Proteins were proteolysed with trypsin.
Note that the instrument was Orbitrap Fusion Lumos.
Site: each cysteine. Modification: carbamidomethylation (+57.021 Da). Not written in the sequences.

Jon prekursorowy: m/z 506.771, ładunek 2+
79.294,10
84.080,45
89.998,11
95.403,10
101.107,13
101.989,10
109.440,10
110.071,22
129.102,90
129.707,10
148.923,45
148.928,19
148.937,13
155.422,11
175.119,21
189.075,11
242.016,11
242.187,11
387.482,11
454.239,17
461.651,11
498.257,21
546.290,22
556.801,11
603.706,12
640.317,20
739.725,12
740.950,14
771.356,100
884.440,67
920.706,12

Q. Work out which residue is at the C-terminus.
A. Arginine (R)

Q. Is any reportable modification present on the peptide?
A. No, none to report.

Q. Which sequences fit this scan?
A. KLMAEQHR (confidence 0.99)

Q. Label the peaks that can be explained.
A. 84.080 immonium K-NH3, 101.107 a1, 110.071 immonium H, 175.119 y1, 242.187 b2, 498.257 precursor-NH3^2+, 640.317 y5, 771.356 y6, 884.440 y7

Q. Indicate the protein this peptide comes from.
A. Exodeoxyribonuclease 7 large subunit (CTM58_04075, A0A1P8JKI3), residues 367 to 374; the same sequence is also encoded elsewhere (other genes: 11).